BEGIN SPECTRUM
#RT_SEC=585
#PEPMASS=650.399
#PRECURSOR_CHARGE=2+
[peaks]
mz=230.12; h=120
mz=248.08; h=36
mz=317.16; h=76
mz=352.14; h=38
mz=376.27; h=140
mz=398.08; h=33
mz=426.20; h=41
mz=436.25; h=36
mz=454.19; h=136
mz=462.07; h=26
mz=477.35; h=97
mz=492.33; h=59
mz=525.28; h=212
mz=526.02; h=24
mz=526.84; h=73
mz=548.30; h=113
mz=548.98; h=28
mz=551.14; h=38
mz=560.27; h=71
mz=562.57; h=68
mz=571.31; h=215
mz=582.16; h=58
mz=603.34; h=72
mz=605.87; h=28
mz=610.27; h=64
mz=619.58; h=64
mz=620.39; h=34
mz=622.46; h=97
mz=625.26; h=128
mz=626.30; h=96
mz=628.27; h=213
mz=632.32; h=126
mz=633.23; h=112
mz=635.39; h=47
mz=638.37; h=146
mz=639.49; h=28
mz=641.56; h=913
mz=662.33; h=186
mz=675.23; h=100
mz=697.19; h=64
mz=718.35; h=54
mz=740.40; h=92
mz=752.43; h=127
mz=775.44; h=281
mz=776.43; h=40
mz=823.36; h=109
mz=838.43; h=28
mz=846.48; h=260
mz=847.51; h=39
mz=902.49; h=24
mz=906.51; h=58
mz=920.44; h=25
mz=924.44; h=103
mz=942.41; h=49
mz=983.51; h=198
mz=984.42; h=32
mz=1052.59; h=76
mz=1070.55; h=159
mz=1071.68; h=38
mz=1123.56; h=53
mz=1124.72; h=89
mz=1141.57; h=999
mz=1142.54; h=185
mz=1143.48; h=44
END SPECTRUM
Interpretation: [TMT6plex]-SHALNATK[TMT6plex] (prob. 0.99)
Modified residues: a TMT 6/10/11-plex tag on the N-terminus and a TMT 6/10/11-plex tag on K8
Elemental formula: C51[13C]8H100N14[15N]2O16
Calculated mass: 1298.7712 Da
Share of listed intensity explained: 46%
Cleavages seen: 7 of 7
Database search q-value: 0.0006
Observed mass: 1298.783 Da
Labelled peaks: 317.16 is b1, 376.27 is y1, 426.20 is a2, 436.25 is b2-H2O, 454.19 is b2, 477.35 is y2, 492.33 is y7++, 525.28 is b3, 548.30 is y3, 638.37 is b4, 639.49 is b4 iso1, 641.56 is prec-H2O++, 662.33 is y4, 752.43 is b5, 775.44 is y5, 776.43 is y5 iso1, 823.36 is b6, 846.48 is y6, 847.51 is y6 iso1, 906.51 is b7-H2O, 924.44 is b7, 983.51 is y7, 984.42 is y7 iso1

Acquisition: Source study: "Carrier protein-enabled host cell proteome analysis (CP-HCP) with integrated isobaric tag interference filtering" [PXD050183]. Derived from Escherichia coli. Peptides were produced with trypsin as the protease. Fragmentation was carried out by CID, with Orbitrap Fusion as the instrument. Fragment tolerance: 0.5 m/z.